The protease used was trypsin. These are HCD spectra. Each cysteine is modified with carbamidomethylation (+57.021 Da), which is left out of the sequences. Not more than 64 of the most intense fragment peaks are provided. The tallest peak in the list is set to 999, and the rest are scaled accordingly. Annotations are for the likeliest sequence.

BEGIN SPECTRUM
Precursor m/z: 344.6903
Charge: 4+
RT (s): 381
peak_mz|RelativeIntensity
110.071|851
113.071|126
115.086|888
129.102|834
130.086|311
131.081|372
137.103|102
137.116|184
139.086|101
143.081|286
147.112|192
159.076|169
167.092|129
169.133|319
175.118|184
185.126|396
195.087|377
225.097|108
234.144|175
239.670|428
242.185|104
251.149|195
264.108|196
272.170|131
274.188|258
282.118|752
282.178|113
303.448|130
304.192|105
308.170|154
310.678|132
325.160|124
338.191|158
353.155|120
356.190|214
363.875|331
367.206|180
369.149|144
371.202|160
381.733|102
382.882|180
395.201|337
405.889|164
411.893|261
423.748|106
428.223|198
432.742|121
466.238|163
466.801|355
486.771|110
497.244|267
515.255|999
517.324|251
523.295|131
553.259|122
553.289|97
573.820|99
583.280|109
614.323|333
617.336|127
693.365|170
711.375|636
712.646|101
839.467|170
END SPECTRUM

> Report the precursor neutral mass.
Evaluating 4 × (m/z − 1.00728) gives 1374.732 Da.

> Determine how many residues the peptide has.
Its length is 14 residues.

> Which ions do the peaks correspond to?
110.071 [Imm-H], 115.086 [a2], 129.102 [y1-H2O], 130.086 [y1-NH3], 131.081 [int(AS-CO)], 143.081 [b2], 147.112 [y1], 159.076 [int(AS)], 167.092 [int(GH-CO)], 195.087 [int(GH)], 225.097 [int(HS)], 234.144 [y2], 242.185 [int(LK)], 251.149 [int(HL)], 264.108 [int(SGH-H2O)], 282.118 [int(SGH)], 308.170 [int(GHL)], 353.155 [int(ASGH)], 356.190 [y7(2+)], 363.875 [y10(3+)], 369.149 [int(SGHS)], 371.202 [y3], 382.882 [y11(3+)], 395.201 [int(SGHL)], 411.893 [y12(3+)], 428.223 [y4], 497.244 [y5-H2O], 515.255 [y5], 573.820 [y11(2+)], 614.323 [y6], 617.336 [y12(2+)], 693.365 [y7-H2O], 711.375 [y7], 839.467 [y8]

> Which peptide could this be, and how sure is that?
- AASGHLKPVSGHSK [secure, 99%]